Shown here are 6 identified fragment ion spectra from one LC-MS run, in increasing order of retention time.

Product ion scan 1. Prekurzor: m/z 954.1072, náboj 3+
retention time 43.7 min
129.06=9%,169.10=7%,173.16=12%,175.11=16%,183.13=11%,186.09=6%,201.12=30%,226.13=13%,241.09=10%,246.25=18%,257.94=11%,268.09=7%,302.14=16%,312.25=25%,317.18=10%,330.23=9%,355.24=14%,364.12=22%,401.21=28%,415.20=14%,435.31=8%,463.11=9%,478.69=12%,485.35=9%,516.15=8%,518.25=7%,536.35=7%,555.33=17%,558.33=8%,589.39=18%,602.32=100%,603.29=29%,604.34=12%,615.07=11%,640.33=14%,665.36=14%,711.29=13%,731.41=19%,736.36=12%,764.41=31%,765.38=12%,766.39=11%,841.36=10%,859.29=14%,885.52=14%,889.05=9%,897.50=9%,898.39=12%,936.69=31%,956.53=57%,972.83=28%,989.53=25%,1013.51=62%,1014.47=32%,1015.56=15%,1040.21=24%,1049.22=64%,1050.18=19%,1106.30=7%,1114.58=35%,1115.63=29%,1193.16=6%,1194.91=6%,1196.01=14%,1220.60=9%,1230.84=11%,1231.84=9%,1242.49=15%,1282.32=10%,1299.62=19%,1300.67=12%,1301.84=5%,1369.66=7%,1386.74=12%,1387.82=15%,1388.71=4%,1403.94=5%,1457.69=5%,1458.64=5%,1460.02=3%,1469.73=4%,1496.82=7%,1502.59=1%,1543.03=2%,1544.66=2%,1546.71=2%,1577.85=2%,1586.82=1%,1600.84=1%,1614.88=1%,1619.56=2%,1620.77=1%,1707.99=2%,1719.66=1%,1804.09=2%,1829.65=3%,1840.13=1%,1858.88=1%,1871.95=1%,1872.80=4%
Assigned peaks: y6 (602.32), y22++ (1049.22), y10 (1013.51), y9 (956.53), y11 (1114.58), y10 isotope (1014.47), y19++ (936.69), b7 (764.41), b2 (201.12), y11 isotope (1115.63), y6 isotope (603.29), b4 (401.21), b10 (989.53), b3-H2O (312.25), y22-H2O++ (1040.21), y7 (731.41), y13 (1299.62), y2 (246.25), a3 or y6++ (302.14), y12 (1242.49), b7 isotope (765.38), y13 isotope (1300.67), y9++ (478.69), y14 (1386.74), a2 (173.16), a7 (736.36), b2-H2O (183.13), y25++ (1230.84), y8-H2O (841.36), y3 (317.18), b3 (330.23), y14-NH3 (1369.66), y15 (1457.69), y19 (1871.95), y16 (1586.82)
Shortlist:
1. VTEAPCYPGAPSTEASGQTGPQEPTSARA: strong
Observed mass: 2859.300 Da

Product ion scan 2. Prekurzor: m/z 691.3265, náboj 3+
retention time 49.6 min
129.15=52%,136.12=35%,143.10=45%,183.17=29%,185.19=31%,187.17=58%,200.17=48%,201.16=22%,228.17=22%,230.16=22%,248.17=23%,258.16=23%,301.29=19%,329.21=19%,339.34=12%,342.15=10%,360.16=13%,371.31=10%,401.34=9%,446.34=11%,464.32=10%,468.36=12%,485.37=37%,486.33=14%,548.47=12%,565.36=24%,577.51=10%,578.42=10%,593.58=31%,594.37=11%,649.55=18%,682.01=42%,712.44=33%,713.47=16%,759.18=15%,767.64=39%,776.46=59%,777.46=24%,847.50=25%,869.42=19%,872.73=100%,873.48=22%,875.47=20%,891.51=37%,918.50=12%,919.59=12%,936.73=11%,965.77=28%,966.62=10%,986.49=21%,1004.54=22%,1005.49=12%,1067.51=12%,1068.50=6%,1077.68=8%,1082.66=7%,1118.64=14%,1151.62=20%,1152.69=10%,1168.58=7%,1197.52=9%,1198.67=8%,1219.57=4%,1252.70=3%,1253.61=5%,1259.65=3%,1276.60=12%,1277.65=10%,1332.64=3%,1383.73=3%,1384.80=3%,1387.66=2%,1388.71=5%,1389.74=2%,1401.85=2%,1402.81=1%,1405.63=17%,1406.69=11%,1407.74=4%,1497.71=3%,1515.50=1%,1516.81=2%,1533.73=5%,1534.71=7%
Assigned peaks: y15++ (872.73), y1-H2O (129.15), b3 (200.17), b2 (143.10), y13++ (767.64), immonium Y (136.12), y6 (712.44), y17++ (965.77), b16-H2O++ (847.50), y5 (565.36), y2 (248.17), y2-H2O (230.16), y7 (875.47), b4 (329.21), y12 (1405.63), y6 isotope (713.47), y11 (1276.60), y12 isotope (1406.69), y4-H2O (446.34), y11 isotope (1277.65), y4 (464.32), b12 (1197.52), b12 isotope (1198.67), b11 (1082.66), y13 (1533.73), y12-NH3 (1388.71), y10 (1219.57), y11-NH3 (1259.65), a13 (1332.64), y12-NH3 isotope (1389.74), y12-H2O (1387.66)
Shortlist:
1. AAGEPIKEGDNDYFTCITK: strong
Observed mass: 2070.958 Da

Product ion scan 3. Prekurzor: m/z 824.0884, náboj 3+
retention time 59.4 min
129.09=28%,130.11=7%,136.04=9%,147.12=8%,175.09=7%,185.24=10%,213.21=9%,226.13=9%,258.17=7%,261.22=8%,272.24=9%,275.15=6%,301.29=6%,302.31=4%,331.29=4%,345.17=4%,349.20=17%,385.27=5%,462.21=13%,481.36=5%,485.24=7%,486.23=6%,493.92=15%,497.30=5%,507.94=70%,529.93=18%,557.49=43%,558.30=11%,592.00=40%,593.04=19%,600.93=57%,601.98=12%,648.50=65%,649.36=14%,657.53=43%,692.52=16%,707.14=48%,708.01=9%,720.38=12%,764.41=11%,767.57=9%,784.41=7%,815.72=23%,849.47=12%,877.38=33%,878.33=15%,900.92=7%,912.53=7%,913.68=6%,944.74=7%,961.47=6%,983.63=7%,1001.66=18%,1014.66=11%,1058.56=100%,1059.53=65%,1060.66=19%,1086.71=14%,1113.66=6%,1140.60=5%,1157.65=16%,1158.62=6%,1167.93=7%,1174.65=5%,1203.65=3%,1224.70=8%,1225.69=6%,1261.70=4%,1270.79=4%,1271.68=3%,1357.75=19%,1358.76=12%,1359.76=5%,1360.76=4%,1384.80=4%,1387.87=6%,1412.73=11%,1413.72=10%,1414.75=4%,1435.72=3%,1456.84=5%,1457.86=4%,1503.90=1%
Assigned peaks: y10 (1058.56), b8++ (507.94), b11-H2O++ (648.50), y10 isotope (1059.53), b10++ (600.93), b12++ (707.14), b11++ (657.53), b9++ (557.49), b7 (877.38), a1 or y1-H2O (129.09), y13 (1357.75), y10++ (529.93), y11 or y21++ (1157.65), b7 isotope (878.33), y7 (720.38), y13 isotope (1358.76), a7 (849.47), b6 (764.41), b8 (1014.66), b12 (1412.73), b12 isotope (1413.72), y1 (147.12), b9 (1113.66), y9 (961.47), y2 (275.15), y11-NH3 (1140.60), y9++ (481.36), y14 (1456.84), y14 isotope (1457.86), y12 (1270.79), y12 isotope (1271.68)
Shortlist:
1. RENFCNIHVSLVPQLSATGEQK: strong
Observed mass: 2469.243 Da

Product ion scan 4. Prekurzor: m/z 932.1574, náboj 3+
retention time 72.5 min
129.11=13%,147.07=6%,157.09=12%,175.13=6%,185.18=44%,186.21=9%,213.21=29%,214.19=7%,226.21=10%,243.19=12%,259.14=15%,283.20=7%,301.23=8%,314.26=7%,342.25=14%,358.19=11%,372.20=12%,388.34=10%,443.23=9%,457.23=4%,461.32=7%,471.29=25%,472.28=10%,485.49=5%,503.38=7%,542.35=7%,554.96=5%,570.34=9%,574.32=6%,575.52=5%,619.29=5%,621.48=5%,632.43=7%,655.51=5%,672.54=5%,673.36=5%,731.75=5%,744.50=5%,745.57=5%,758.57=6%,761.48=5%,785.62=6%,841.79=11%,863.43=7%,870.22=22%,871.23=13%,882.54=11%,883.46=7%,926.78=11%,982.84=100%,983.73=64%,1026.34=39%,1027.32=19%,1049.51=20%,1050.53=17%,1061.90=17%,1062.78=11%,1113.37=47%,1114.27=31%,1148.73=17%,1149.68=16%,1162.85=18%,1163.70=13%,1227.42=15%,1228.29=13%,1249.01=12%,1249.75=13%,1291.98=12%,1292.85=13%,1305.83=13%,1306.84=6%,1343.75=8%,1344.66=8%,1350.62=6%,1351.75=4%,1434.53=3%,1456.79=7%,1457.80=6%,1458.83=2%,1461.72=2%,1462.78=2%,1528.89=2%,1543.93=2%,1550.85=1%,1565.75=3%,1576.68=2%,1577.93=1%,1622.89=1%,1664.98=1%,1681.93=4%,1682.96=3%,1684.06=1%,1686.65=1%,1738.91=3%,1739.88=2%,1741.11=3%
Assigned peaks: y18++ (982.84), y21++ or b11 (1113.37), a2 (185.18), y19++ (1026.34), b2 (213.21), b4 (471.29), y16++ (870.22), y22++ (1162.85), y20++ (1061.90), y23++ (1227.42), b3 (342.25), y1-H2O (129.11), y24++ (1291.98), y7 (882.54), y15++ (841.79), b4 isotope (472.28), y3 (388.34), a4 (443.23), b5 (570.34), y11 (1343.75), y4 (503.38), y7 isotope (883.46), a5 (542.35), y5 (632.43), a3 (314.26), y12 (1456.79), y12 isotope (1457.80), y1 (147.07), y6 (745.57), y11++ (672.54), b7 (744.50), y15 (1681.93), y15 isotope (1682.96), y16 (1738.91), y16 isotope (1739.88)
Shortlist:
1. VLEEVCASPQGPGALFVQSHLEDLKK: strong
Observed mass: 2793.450 Da

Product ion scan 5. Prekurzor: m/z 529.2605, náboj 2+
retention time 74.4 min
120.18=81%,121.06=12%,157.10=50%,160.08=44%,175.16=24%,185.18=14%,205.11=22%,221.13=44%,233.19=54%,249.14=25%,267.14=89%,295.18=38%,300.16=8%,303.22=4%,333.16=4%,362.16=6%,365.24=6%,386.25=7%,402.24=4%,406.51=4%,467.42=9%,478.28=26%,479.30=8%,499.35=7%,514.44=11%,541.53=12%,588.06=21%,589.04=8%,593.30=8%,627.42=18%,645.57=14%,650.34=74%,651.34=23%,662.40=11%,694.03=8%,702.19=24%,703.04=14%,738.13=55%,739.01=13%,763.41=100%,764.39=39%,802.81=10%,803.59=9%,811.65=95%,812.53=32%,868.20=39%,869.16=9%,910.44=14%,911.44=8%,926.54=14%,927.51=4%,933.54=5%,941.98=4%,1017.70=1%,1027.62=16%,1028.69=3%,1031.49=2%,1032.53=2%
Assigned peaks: y7 (763.41), a2 (267.14), y6 (650.34), y1-H2O (157.10), y7 isotope (764.39), b2 (295.18), y4 (478.28), y1 (175.16), y6 isotope (651.34), y8 (910.44), y8 isotope (911.44), y4 isotope (479.30), y5 (593.30), y3 (365.24)
Shortlist:
1. FFLGDLCSR: strong
Observed mass: 1056.506 Da

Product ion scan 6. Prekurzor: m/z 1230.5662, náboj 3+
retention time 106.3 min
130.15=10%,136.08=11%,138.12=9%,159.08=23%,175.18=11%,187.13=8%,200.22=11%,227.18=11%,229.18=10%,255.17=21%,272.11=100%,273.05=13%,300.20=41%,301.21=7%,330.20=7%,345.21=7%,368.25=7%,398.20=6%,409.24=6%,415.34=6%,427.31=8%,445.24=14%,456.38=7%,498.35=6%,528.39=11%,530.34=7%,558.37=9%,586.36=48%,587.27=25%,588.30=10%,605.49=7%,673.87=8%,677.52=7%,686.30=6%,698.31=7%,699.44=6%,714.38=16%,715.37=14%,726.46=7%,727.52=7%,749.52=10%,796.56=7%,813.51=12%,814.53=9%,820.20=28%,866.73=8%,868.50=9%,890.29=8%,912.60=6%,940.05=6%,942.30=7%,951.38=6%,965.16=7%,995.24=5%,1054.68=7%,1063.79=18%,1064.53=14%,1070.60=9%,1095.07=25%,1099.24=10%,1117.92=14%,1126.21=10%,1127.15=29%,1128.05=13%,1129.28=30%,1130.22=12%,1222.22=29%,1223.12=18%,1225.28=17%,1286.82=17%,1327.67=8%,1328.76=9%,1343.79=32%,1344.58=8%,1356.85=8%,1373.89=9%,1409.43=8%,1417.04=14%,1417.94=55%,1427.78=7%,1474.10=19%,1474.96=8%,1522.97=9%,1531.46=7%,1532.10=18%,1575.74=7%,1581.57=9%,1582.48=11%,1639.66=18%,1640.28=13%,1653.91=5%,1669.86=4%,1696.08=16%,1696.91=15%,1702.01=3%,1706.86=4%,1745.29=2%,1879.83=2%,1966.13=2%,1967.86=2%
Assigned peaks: a2 (272.11), b2 (300.20), y21++ (1343.79), y18++ (1129.28), y19++ or b19++ (1222.22), y13++ (820.20), immonium W (159.08), y23++ (1474.10), y26++ (1639.66), y17++ (1063.79), y20++ (1286.82), y27++ (1696.08), y22++ (1417.04), y7++ (445.24), immonium Y (136.08), b4 (528.39), y1 (175.18), b17-H2O++ (1099.24), y11-H2O (1328.76), y25++ (1581.57), y14-H2O++ (868.50), y11++ (673.87), y24++ (1531.46), y15++ (942.30), y5 (605.49), b6-H2O (726.46), y3 (409.24)
Shortlist:
1. WILDTDIFNEWMNEEDYEVDENRKPVSFR: very strong
Modifications: none
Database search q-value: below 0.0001
Observed mass: 3688.677 Da

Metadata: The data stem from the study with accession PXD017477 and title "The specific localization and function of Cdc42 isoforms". The sample was sourced from Homo sapiens. Conditions of this sample: strain: HEK; material: cell lysate; extract: GFP-Trap immunoprecipitation, on-bead trypsin/LysC digest; time: 2 days after transfection. Peptides were produced with trypsin as the protease. Spectra were recorded on Orbitrap Fusion using HCD fragmentation. Fragments were measured at unit resolution, so match them within 0.5 m/z.